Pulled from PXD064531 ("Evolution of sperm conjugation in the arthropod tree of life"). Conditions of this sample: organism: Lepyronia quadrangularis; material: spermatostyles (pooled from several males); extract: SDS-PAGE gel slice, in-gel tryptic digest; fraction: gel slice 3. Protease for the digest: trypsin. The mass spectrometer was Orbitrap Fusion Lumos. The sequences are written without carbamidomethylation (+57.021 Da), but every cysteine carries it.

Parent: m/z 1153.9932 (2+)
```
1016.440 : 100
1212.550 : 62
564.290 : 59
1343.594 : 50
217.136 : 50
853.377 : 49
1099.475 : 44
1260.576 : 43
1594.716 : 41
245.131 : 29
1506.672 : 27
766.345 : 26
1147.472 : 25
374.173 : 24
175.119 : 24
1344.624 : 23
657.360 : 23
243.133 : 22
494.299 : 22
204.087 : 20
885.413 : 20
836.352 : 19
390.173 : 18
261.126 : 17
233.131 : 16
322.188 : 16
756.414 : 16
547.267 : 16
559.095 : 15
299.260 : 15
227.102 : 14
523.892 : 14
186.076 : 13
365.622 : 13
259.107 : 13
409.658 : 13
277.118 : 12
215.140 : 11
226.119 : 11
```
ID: MLEFESYM[Oxidation]LMYSSDNQFR (0.90) / M[Oxidation]LEFESYMLMYSSDNQFR (0.05)
The site of the modification is ambiguous.
Cleavages seen: 10 of 17
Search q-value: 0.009
From protein: Cytochrome c oxidase subunit 2 (COII, D8WYI2)
Measured neutral mass: 2305.972 Da
Residues the ladder does not order: M1-L2, F4-M8, S13-D14, N15-Q16
Explained peaks, taking the likeliest candidate: 1016.440 (y8), 564.290 (y4), 1343.594 (y11-64), 217.136 (a2), 853.377 (y7), 1260.576 (y10), 245.131 (b2), 1506.672 (y12-64), 766.345 (y6), 1147.472 (y9), 374.173 (b3), 175.119 (y1), 243.133 (LE internal), 836.352 (y7-17), 390.173 (NQF internal), 261.126 (M[Oxidation]L internal), 233.131 (M[Oxidation]L-28 internal), 322.188 (y2), 259.107 (EF-18 internal), 277.118 (EF internal), 215.140 (LE-28 internal)